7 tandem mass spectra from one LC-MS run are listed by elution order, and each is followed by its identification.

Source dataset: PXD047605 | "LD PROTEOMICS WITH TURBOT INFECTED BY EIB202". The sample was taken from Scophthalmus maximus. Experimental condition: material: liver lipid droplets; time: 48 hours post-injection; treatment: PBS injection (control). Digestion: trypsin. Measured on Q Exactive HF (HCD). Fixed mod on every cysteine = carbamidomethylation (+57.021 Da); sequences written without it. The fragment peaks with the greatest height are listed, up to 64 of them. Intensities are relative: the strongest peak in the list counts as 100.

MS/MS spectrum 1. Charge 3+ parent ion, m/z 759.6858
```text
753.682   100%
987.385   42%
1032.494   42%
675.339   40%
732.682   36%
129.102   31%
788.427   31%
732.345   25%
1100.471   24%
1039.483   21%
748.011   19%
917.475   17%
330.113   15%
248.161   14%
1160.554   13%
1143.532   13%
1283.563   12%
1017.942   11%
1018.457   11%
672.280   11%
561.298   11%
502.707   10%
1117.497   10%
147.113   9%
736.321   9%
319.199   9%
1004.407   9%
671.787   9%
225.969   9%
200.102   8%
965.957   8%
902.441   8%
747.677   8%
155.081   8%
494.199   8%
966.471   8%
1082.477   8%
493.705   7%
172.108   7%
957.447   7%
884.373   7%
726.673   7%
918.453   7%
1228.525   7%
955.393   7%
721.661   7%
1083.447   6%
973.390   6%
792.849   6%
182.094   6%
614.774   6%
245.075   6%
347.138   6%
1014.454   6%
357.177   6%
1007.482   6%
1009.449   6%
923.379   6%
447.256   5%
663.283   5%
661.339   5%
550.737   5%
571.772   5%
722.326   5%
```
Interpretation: QAM[+15.9949]QERDELQDEINNQATK, 99%
Mods: oxidation on M3
Molecular formula: C90H149N29O38S
Monoisotopic mass: 2276.0339 Da
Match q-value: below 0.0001
Observed mass: 2276.036 Da
Residues whose order the peaks leave open: Q1-A2, Q4-E8
Annotation:
- 753.682: precursor-H2O+++
- 987.385: b8-NH3
- 1032.494: y9
- 675.339: y6
- 129.102: y1-H2O
- 788.427: y7
- 1100.471: b9-NH3
- 1039.483: y17++
- 917.475: y8
- 330.113: b3-NH3
- 248.161: y2
- 1160.554: y10
- 1143.532: y10-NH3
- 672.280: b11-NH3++
- 561.298: y5
- 502.707: b8++
- 1117.497: b9
- 147.113: y1
- 736.321: b12-H2O++
- 319.199: y3
- 1004.407: b8
- 671.787: b11-H2O++
- 200.102: b2
- 965.957: y16++
- 494.199: b8-NH3++
- 493.705: b8-H2O++
- 172.108: a2
- 957.447: y16-NH3++
- 1228.525: b10-NH3
- 792.849: b13-H2O++
- 182.094: b2-H2O
- 614.774: b10-NH3++
- 245.075: internal DE
- 347.138: b3
- 357.177: internal LQD
- 1007.482: y17-CH4SO++
- 447.256: y4
- 550.737: b9-NH3++
- 571.772: y10-H2O++

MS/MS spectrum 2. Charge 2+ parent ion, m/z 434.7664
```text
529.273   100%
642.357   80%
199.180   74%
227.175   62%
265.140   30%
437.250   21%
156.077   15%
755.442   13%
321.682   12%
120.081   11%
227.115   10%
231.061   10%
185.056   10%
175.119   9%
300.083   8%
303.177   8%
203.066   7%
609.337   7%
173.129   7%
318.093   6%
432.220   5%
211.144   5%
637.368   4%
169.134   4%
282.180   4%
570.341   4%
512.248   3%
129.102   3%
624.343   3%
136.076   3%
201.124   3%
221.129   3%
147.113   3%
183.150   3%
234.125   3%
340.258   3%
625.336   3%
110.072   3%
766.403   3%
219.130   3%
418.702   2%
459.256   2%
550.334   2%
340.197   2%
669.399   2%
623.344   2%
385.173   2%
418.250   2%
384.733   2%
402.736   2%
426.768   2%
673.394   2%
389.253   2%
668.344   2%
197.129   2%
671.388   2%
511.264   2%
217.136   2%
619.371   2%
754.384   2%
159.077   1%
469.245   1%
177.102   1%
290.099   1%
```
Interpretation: IILPEGAR, 99%
Mods: none
Molecular formula: C39H69N11O11
Monoisotopic mass: 867.5178 Da
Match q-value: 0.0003
Observed mass: 867.518 Da
Residues whose order the peaks leave open: G6-A7
Annotation:
- 529.273: y5
- 642.357: y6
- 199.180: a2
- 227.175: b2
- 265.140: y5++
- 755.442: y7
- 321.682: y6++
- 175.119: y1
- 303.177: y3
- 432.220: y4
- 211.144: internal LP
- 512.248: y5-NH3
- 624.343: y6-H2O
- 183.150: internal LP-CO
- 340.258: b3
- 625.336: y6-NH3
- 511.264: y5-H2O

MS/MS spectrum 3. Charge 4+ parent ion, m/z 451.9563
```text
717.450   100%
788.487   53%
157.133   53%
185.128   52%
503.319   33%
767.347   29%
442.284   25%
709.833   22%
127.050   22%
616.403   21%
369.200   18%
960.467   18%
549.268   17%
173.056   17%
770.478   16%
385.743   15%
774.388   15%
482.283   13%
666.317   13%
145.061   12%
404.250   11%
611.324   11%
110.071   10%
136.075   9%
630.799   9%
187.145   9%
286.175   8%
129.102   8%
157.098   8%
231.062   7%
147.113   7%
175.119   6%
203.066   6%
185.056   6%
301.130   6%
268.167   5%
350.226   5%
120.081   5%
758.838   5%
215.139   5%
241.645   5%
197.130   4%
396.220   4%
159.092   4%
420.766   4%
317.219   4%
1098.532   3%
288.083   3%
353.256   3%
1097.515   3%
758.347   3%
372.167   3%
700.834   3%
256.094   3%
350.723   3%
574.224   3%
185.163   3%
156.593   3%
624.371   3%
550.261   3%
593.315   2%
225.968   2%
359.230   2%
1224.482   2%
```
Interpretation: VGDDSAYHWYELGHR, 99%
Mods: none
Molecular formula: C81H109N23O25
Monoisotopic mass: 1803.7965 Da
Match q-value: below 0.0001
Protein's organism: Scophthalmus maximus
Observed mass: 1803.796 Da
Residues whose order the peaks leave open: V1-G2
Annotation:
- 767.347: y12++
- 709.833: y11++
- 369.200: y3
- 960.467: y7
- 549.268: y8++
- 774.388: y6
- 482.283: y4
- 666.317: y10++
- 611.324: y5
- 110.071: immonium H
- 136.075: immonium Y
- 630.799: y9++
- 129.102: a2
- 157.098: b2
- 175.119: y1
- 758.838: y12-NH3++
- 241.645: y4++
- 159.092: immonium W
- 288.083: internal GDD
- 758.347: y12-H2O++
- 372.167: internal AYH
- 700.834: y11-H2O++
- 156.593: y2++
- 593.315: y5-H2O

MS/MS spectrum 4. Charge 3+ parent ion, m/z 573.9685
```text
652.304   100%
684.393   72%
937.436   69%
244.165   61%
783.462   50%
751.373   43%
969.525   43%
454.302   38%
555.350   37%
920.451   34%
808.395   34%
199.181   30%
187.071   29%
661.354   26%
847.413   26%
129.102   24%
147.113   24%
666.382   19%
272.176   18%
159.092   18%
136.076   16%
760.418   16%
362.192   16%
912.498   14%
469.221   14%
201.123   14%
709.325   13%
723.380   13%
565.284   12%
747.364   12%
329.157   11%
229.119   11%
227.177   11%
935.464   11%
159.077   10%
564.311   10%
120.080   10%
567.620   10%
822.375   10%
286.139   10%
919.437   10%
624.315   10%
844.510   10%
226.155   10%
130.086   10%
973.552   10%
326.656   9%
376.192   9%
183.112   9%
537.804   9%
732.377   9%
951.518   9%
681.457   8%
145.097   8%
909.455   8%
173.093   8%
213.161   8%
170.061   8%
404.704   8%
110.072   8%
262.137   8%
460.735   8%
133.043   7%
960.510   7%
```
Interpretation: GDRPPEVGEVETPLPK, 99%
Mods: none
Molecular formula: C75H122N20O26
Monoisotopic mass: 1718.8839 Da
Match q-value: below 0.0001
Protein's organism: Scophthalmus maximus
Observed mass: 1718.884 Da
Residues whose order the peaks leave open: G1-R3, P13-L14
Annotation:
- 652.304: b6
- 684.393: y6
- 937.436: b9
- 244.165: y2
- 783.462: y7
- 751.373: b7
- 969.525: y9
- 454.302: y4
- 555.350: y5
- 808.395: b8
- 187.071: internal GE
- 129.102: y1-H2O
- 147.113: y1
- 666.382: y6-H2O
- 912.498: y8
- 469.221: b9++
- 201.123: internal EV-CO
- 723.380: a7
- 329.157: b3
- 229.119: internal EV
- 159.077: internal GE-CO
- 286.139: internal EVG
- 226.155: y2-H2O
- 130.086: y1-NH3
- 326.656: b6++
- 376.192: b7++
- 951.518: y9-H2O
- 404.704: b8++
- 262.137: b5++

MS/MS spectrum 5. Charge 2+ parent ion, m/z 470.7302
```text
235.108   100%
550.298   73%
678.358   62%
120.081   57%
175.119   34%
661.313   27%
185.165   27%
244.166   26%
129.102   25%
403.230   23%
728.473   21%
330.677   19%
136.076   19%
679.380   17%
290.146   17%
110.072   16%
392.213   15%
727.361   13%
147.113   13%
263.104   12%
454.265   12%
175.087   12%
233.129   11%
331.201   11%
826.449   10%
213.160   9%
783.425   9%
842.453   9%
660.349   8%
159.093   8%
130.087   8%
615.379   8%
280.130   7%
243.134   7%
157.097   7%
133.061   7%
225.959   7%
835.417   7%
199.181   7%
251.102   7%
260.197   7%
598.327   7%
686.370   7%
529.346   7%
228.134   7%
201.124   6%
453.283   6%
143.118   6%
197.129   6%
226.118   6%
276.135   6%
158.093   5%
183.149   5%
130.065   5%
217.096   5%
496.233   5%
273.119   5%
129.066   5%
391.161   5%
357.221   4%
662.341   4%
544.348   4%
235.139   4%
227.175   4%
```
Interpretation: DFQFIDR, 95%
Mods: none
Molecular formula: C43H61N11O13
Monoisotopic mass: 939.4450 Da
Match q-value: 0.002
Observed mass: 939.446 Da
Residues whose order the peaks leave open: D1-F2
Annotation:
- 235.108: a2
- 550.298: y4
- 678.358: y5
- 120.081: immonium F
- 175.119: y1
- 403.230: y3
- 330.677: y5-H2O++
- 290.146: y2
- 263.104: b2
- 660.349: y5-H2O
- 276.135: internal FQ
- 158.093: y1-NH3
- 273.119: y2-NH3
- 391.161: b3

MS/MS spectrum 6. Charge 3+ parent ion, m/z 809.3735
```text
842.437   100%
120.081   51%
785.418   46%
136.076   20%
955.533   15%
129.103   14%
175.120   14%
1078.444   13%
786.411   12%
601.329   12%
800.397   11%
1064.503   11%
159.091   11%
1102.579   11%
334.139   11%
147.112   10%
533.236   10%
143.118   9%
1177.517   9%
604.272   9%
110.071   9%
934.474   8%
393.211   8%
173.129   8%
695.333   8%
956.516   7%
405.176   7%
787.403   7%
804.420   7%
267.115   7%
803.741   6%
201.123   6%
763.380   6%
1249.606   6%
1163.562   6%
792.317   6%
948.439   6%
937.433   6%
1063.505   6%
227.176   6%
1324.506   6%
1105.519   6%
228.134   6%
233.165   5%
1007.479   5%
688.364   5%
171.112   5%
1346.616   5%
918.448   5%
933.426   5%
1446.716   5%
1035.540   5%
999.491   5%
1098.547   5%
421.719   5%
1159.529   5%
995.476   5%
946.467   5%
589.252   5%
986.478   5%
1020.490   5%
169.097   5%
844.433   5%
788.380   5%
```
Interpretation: ADFAQACADAGVM[+15.9949]FIGPSPETVR, 99%
Mods: oxidation on M13
Molecular formula: C104H160N28O35S2
Monoisotopic mass: 2425.1042 Da
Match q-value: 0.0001
Observed mass: 2425.099 Da
Residues whose order the peaks leave open: A1-F3, C7-G11, P19-V22
Annotation:
- 842.437: y8
- 120.081: immonium F
- 785.418: y7
- 955.533: y9
- 175.120: y1
- 1078.444: b11
- 601.329: y5
- 1102.579: y10
- 334.139: b3
- 533.236: b5
- 143.118: internal IG-CO
- 1177.517: b12
- 604.272: b6
- 393.211: y7++
- 173.129: internal TV-CO
- 405.176: b4
- 787.403: y15-H2O++
- 201.123: internal TV
- 1249.606: y11
- 1324.506: b13
- 228.134: internal AGV
- 688.364: y6
- 171.112: internal IG
- 421.719: y8++

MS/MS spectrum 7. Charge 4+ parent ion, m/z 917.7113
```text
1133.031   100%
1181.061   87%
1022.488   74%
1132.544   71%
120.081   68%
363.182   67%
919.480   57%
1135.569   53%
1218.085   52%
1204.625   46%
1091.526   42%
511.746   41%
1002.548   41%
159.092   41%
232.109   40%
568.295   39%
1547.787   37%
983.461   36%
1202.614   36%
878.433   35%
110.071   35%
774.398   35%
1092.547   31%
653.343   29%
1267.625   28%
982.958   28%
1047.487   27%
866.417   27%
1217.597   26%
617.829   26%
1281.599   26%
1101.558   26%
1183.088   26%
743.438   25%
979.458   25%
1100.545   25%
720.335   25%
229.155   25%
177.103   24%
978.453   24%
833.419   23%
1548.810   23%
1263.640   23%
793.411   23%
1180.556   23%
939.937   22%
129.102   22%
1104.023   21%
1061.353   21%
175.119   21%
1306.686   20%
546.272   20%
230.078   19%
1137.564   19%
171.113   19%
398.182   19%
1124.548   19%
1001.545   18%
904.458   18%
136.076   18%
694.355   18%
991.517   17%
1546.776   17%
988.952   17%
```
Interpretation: HELLNSVNDIVAVGIESFYATNDHYYSNEILK, 90%
Mods: none
Molecular formula: C165H247N41O54
Monoisotopic mass: 3666.7842 Da
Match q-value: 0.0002
Observed mass: 3666.816 Da
Residues whose order the peaks leave open: H1-S6, N8-D9, S17-N22, D23-K32
Annotation:
- 1022.488: b9
- 1132.544: y19++
- 120.081: immonium F
- 1135.569: b10
- 511.746: b9++
- 568.295: b10++
- 983.461: y16++ isotope
- 110.071: immonium H
- 653.343: b12++
- 982.958: y16++
- 1047.487: y17++
- 1217.597: y21++
- 617.829: b11++
- 1281.599: y10
- 793.411: b7
- 129.102: y1-H2O
- 1104.023: y18++
- 136.076: immonium Y
- 694.355: b6